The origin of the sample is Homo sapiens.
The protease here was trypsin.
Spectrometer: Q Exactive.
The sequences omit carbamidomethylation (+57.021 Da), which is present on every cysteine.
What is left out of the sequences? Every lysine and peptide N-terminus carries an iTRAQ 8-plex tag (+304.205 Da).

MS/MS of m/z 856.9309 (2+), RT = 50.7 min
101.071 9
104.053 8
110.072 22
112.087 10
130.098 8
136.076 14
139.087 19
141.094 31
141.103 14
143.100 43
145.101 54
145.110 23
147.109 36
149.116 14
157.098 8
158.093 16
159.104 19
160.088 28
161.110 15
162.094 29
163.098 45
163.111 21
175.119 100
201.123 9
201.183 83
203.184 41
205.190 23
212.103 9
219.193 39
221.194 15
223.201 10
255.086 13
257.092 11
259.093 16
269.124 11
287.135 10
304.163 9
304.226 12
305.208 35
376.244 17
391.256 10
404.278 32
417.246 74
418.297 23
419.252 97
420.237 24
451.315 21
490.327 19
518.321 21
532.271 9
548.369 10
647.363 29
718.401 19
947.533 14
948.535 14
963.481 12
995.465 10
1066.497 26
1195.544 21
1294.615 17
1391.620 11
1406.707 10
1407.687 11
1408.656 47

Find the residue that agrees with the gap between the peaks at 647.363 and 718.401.
The match is alanine (A): gap 71.038, residue mass 71.037.

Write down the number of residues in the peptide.
12 residues long.

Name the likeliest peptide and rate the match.
NVEAMNFADIER [99%]

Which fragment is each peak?
m/z 175.119: y1 +R
m/z 304.163: y2 +E
m/z 417.246: y3 +I
m/z 532.271: y4 +D
m/z 995.465: y8
m/z 1066.497: y9 +A
m/z 1195.544: y10 +E
m/z 1294.615: y11 +V
m/z 419.252: b1 +N
m/z 518.321: b2 +V
m/z 647.363: b3 +E
m/z 718.401: b4 +A
m/z 963.481: b6 +MN
m/z 158.093: y1-NH3
m/z 287.135: y2-NH3
m/z 391.256: a1
m/z 490.327: a2
m/z 104.053: immonium M
m/z 112.087: immonium R-NH3